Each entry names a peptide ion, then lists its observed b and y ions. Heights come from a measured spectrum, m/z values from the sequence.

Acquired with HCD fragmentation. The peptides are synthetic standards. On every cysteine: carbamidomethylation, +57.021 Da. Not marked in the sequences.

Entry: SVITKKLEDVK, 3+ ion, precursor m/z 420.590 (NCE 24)
(147.1128 50) [y1]
(187.1077 190) [b2]
(246.1812 320) [y2]
(300.1918 10) [b3]
(430.2660 40) [y7^2]
(480.7899 190) [y8^2]
(490.2508 20) [y4]
(507.7951 250) [b9^2]
(537.3319 1000) [y9^2]
(586.8661 40) [y10^2]
(603.3348 20) [y5]
(731.4298 30) [y6]
(859.5247 20) [y7]

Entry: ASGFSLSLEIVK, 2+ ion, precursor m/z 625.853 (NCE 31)
(147.1128 140) [y1]
(159.0764 200) [b2]
(216.0979 110) [b3]
(246.1812 110) [y2]
(359.2653 90) [y3]
(363.1663 50) [b4]
(450.1983 30) [b5]
(488.3079 120) [y4]
(518.3079 30) [y9^2]
(563.2824 20) [b6]
(601.3920 140) [y5]
(650.3144 20) [b7]
(688.4240 620) [y6]
(801.5081 370) [y7]
(888.5400 1000) [y8]
(1035.6085 100) [y9]
(1092.6299 280) [y10]
(1179.6620 30) [y11]

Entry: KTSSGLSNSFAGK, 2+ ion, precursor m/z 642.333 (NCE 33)
(147.1128 369) [y1]
(204.1343 974) [y2]
(230.1499 316) [b2]
(275.1714 684) [y3]
(317.1819 105) [b3]
(404.2140 53) [b4]
(422.2398 263) [y4]
(431.7169 79) [b9^2]
(461.2354 26) [b5]
(509.2718 369) [y5]
(574.3195 184) [b6]
(578.2856 26) [y12^2]
(623.3148 211) [y6]
(661.3515 53) [b7]
(710.3468 526) [y7]
(775.3945 79) [b8]
(823.4308 132) [y8]
(862.4265 211) [b9]
(880.4523 369) [y9]
(967.4843 342) [y10]
(1009.4949 132) [b10]
(1054.5164 1000) [y11]
(1080.5320 184) [b11]
(1137.5535 211) [b12]
(1155.5641 843) [y12]

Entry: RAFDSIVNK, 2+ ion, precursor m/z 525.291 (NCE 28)
(147.1128 250) [y1]
(261.1557 650) [y2]
(289.1401 10) [b5^2]
(345.6821 40) [b6^2]
(360.2242 170) [y3]
(375.2139 10) [b3]
(395.2163 20) [b7^2]
(490.2408 280) [b4]
(560.3402 160) [y5]
(577.2729 250) [b5]
(690.3569 790) [b6]
(789.4254 1000) [b7]
(903.4683 330) [b8]

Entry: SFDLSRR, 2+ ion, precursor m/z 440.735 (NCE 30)
(175.1190 350) [y1]
(235.1077 220) [b2]
(266.1717 1000) [y4^2]
(323.6852 210) [y5^2]
(331.2201 20) [y2]
(350.1347 220) [b3]
(397.2194 140) [y6^2]
(418.2521 80) [y3]
(531.3362 60) [y4]
(646.3631 140) [y5]
(706.3519 110) [b6]